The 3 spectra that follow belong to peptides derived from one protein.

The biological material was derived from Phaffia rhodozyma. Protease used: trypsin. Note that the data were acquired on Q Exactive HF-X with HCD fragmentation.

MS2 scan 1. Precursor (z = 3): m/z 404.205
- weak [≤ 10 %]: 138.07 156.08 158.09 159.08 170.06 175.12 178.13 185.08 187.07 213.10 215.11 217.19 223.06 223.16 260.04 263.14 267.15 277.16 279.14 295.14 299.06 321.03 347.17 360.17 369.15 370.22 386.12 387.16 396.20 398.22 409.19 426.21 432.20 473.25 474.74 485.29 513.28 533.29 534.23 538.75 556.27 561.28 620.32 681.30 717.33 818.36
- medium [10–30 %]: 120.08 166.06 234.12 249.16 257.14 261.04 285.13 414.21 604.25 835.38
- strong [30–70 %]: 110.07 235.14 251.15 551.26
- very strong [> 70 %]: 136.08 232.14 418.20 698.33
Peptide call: VYIHFFGDGR (confidence 0.99)
Annotated peaks: [(698.33, "y6"), (232.14, "y2"), (418.20, "y7 2+"), (136.08, "Y immonium"), (551.26, "y5"), (110.07, "H immonium"), (251.15, "internal IH"), (235.14, "a2"), (835.38, "y7"), (414.21, "internal YIH"), (285.13, "internal HF"), (120.08, "F immonium"), (249.16, "internal YI-CO"), (257.14, "internal HF-CO"), (556.27, "y9 2+"), (398.22, "internal IHF"), (223.16, "internal IH-CO"), (474.74, "y8 2+"), (158.09, "y1-NH3"), (175.12, "y1"), (263.14, "b2"), (409.19, "y7-H2O 2+"), (681.30, "y6-NH3"), (267.15, "internal FF-CO"), (561.28, "internal YIHF"), (215.11, "y2-NH3"), (347.17, "y3"), (387.16, "y4-NH3"), (534.23, "y5-NH3"), (277.16, "internal YI"), (432.20, "internal HFF"), (485.29, "a4"), (295.14, "internal FF"), (513.28, "b4"), (818.36, "y7-NH3")]

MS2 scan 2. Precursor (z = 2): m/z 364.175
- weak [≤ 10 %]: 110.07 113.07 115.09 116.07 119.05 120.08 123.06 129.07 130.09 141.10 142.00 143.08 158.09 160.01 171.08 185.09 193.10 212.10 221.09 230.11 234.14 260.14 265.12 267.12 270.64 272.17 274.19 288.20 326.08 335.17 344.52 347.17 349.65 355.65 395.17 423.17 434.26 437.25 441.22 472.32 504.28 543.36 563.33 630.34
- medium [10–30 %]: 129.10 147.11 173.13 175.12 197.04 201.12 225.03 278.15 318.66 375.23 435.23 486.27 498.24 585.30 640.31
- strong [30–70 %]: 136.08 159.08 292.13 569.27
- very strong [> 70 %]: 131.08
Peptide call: SAAGYMK (confidence 0.99)
Annotated peaks: [(131.08, "a2"), (136.08, "Y immonium"), (569.27, "y5"), (159.08, "b2"), (292.13, "internal AGY"), (278.15, "y2"), (129.10, "y1-H2O"), (498.24, "y4"), (147.11, "y1"), (640.31, "y6"), (130.09, "y1-NH3"), (441.22, "y3"), (115.09, "internal AA-CO"), (129.07, "internal AG"), (143.08, "internal AA"), (260.14, "y2-H2O"), (221.09, "internal GY"), (423.17, "internal AGYM"), (230.11, "b3"), (193.10, "internal GY-CO"), (212.10, "b3-H2O")]

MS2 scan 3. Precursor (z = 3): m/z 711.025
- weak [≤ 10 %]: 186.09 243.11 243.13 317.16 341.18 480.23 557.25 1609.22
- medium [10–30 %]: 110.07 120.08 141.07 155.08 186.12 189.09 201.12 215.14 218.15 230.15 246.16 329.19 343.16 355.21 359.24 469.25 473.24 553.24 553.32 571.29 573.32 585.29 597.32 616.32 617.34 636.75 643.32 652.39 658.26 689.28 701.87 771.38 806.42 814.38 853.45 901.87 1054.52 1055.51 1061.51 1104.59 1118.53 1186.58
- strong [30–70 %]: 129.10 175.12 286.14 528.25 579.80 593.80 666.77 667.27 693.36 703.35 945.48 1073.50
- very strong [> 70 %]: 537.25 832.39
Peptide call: TKEFHQTSNILESFNHAK (confidence 0.99)
Annotated peaks: [(832.39, "y7"), (537.25, "b9 2+"), (945.48, "y8"), (703.35, "y6"), (129.10, "y1-H2O"), (593.80, "b10 2+"), (1073.50, "b9"), (528.25, "b9-H2O 2+"), (110.07, "H immonium"), (814.38, "y7-H2O"), (1186.58, "b10"), (355.21, "y3"), (643.32, "b5"), (189.09, "internal TS"), (616.32, "y5"), (230.15, "b2"), (201.12, "y2-NH3"), (218.15, "y2"), (120.08, "F immonium"), (469.25, "y4"), (473.24, "y8 2+"), (215.14, "internal LE-CO"), (771.38, "b6"), (341.18, "b3-H2O"), (243.13, "internal LE"), (480.23, "b8 2+")]

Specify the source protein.
2,3-bisphosphoglycerate-independent phosphoglycerate mutase (A0A0F7SGI1).

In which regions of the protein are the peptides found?
TKEFHQTSNILESFNHAK (92-109), VYIHFFGDGR (148-157), SAAGYMK (163-169).

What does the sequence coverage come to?
They cover 35 of 525 residues (7%).